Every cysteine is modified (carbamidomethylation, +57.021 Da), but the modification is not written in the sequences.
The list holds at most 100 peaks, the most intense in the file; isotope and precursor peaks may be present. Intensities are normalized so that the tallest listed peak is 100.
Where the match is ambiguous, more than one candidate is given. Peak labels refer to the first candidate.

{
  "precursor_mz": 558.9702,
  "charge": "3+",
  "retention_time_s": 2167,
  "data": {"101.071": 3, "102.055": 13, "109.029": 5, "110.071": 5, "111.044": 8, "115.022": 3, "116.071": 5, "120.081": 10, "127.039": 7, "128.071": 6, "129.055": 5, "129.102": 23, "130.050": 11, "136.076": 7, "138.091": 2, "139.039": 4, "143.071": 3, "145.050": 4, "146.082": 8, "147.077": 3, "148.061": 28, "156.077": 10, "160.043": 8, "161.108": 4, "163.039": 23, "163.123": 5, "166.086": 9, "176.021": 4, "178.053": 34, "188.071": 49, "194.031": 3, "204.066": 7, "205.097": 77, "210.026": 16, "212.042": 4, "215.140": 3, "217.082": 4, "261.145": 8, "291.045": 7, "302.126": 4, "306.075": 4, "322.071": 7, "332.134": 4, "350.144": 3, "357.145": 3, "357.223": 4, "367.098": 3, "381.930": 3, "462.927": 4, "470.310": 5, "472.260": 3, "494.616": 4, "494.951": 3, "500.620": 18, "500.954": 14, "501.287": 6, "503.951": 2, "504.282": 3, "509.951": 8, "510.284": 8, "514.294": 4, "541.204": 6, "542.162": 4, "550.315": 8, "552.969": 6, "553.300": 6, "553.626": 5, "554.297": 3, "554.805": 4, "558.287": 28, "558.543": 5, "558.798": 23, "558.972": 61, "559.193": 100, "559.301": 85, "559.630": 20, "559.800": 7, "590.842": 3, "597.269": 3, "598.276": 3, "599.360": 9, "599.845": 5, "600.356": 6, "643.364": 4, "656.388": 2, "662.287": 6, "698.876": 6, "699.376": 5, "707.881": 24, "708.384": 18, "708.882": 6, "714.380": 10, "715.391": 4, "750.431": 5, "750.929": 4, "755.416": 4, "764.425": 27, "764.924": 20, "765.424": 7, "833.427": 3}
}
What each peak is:
mz,ion
102.055,immonium E
130.050,y1-H2O
148.061,y1
261.145,y2
357.223,b3
470.310,b4
472.260,y8-H2O^2+
550.315,b9^2+
552.969,parent-H2O^3+
553.300,parent-H2O^3+ 13C
558.972,parent^3+
590.842,b10-H2O^2+
599.845,b10^2+
643.364,b11^2+
698.876,b12-H2O^2+
699.376,b12-H2O^2+ 13C
707.881,b12^2+
708.384,b12^2+ 13C
708.882,b12^2+ 13C2
714.380,b6
755.416,b13-H2O^2+
764.425,b13^2+
764.924,b13^2+ 13C
765.424,b13^2+ 13C2
833.427,y7
Assignment: RSLLEDKEKVSELE
Assignment confidence: 0.99
PTMs: none; Calculated mass: 1673.8836 Da; Share of listed intensity explained: 27%; Bond coverage: 9 of 13; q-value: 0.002; Protein's organism: Homo sapiens; Measured neutral mass: 1673.889 Da

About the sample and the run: Taxonomy: Homo sapiens. Sample details: genotype: CPE knockout. Peptides analyzed as is, no protease digest. Spectra from Orbitrap Exploris 480.